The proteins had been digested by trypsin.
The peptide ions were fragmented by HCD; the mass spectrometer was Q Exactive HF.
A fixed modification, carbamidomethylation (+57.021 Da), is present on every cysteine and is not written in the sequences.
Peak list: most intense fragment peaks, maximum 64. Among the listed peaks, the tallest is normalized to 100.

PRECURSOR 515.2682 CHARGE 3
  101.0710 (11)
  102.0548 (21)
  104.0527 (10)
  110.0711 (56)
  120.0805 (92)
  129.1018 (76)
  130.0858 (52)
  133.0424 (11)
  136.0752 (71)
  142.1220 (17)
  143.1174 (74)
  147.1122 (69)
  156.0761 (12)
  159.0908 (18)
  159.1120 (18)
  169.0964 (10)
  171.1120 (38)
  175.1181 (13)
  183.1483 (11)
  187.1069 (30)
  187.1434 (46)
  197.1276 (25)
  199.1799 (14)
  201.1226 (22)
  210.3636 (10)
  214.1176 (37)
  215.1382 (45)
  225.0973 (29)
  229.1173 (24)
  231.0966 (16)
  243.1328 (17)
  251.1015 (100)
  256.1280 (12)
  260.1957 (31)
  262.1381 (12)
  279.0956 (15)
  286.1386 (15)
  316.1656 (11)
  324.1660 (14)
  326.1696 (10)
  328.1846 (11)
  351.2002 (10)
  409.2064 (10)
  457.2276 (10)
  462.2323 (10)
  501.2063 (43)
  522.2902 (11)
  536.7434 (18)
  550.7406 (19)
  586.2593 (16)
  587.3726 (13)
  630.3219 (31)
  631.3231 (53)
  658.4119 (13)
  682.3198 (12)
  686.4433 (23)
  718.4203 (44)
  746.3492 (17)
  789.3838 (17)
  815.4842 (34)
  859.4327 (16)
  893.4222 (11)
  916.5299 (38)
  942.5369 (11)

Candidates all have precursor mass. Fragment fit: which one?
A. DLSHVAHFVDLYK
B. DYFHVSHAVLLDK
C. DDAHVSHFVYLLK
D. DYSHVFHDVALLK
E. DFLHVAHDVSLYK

Option D. A count of matched b and y ions gives 2 for A, 5 for B, 4 for C, 9 for D and 1 for E.

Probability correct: 99%
Interpreted peaks:
- 147.1122: y(1)
- 260.1957: y(2)
- 187.1434: y(3)++
- 658.4119: y(6)
- 942.5369: y(8)
- 279.0956: b(2)
- 501.2063: b(8)++
- 550.7406: b(9)++
- 586.2593: b(10)++
- 129.1018: y(1)-H2O
- 130.0858: y(1)-NH3
- 251.1015: a(2)
- 286.1386: int(DVA)
- 324.1660: int(SHV)
- 110.0711: imm(H)
- 120.0805: imm(F)
- 136.0752: imm(Y)